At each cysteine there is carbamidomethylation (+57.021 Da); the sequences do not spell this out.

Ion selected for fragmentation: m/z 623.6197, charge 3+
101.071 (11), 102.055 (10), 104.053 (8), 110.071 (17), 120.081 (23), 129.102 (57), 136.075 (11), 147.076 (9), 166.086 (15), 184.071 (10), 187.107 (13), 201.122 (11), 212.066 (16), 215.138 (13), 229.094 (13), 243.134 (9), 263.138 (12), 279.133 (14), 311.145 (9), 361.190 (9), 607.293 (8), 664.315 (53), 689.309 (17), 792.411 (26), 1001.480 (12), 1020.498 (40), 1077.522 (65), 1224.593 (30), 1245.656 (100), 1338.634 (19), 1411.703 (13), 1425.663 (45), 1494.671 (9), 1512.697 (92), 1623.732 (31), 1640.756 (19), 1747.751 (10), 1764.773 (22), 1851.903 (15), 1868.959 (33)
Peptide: NNQSSNFGPMKGGNFGGR (99%)
Formula: C77H117N27O26S; Calculated mass: 1867.8384 Da; Mass error: -0.6 ppm; Matched intensity: 53%; Source protein: Heterogeneous nuclear ribonucleoprotein A1 (Hnrnpa1, P49312); Protein's organism: Mus musculus; Residues the ladder does not order: P9-M10, G13-R18
Identified fragments:
607.293 → y6
664.315 → y7
792.411 → y8
1020.498 → y10
1077.522 → y11
1224.593 → y12
1338.634 → y13
1425.663 → y14
1512.697 → y15
1640.756 → y16
229.094 → b2
1623.732 → y16-NH3
212.066 → b2-NH3
101.071 → imm(Q)
104.053 → imm(M)
120.081 → imm(F)

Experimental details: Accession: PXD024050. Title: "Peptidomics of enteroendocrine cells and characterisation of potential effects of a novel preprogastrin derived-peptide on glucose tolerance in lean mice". Material from Mus musculus was analysed. Data were acquired on peptides that had not been treated with a protease. Acquisition was done on Q Exactive.